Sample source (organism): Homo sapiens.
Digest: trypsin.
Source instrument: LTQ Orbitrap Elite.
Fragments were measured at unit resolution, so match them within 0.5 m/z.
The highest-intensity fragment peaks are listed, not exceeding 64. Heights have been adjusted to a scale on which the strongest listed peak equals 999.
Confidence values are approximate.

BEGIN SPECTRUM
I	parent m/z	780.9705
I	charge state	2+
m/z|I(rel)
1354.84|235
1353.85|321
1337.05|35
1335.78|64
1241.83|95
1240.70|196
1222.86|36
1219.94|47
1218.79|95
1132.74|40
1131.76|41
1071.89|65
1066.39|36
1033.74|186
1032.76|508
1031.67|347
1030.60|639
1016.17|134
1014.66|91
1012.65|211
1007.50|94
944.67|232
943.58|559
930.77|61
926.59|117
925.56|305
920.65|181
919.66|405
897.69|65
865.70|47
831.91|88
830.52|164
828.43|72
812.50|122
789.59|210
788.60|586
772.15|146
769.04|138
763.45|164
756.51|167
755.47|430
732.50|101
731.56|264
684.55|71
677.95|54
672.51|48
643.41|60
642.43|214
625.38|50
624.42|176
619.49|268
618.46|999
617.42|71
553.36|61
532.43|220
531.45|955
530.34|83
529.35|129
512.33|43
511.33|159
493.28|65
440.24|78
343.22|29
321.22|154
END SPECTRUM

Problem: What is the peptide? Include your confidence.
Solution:
1. SALASVIMGLSPILGK(+4) (prob. 0.99)

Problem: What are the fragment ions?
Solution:
y3	321.22
y5	531.45
y6	618.46
y7	731.56
y8	788.60
y9	919.66
y10	1032.76
y11	1131.76
y12	1218.79
b4	343.22
b6	529.35
b7	642.43
b9	830.52
b10	943.58
b11	1030.60
b13	1240.70
b14	1353.85
y10-H2O	1014.66
b6-H2O	511.33
b7-H2O	624.42
b8-H2O	755.47
b9-H2O	812.50
b10-H2O	925.56
b11-H2O	1012.65
b13-H2O	1222.86
b14-H2O	1335.78
precursor-H2O++	772.15
y5 M+1	532.43
y6 M+1	619.49
b7 M+1	643.41
y7 M+1	732.50
b8-H2O M+1	756.51
y8 M+1	789.59
y9 M+1	920.65
b10-H2O M+1	926.59
b10 M+1	944.67
b11 M+1	1031.67
y10 M+1	1033.74
y12 M+1	1219.94
b13 M+1	1241.83
b14 M+1	1354.84

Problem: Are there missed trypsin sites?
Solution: It has none.

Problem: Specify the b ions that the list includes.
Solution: b4, b6, b7, b9, b10, b11, b13 and b14.

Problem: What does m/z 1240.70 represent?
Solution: The peak at m/z 1240.70 is the ion b13, which here means the first 13 residues (SALASVIMGLSPI), charge 1+.

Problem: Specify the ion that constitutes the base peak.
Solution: m/z 618.46 is assigned as y6, that is, the last 6 residues (SPILGK), charge 1+.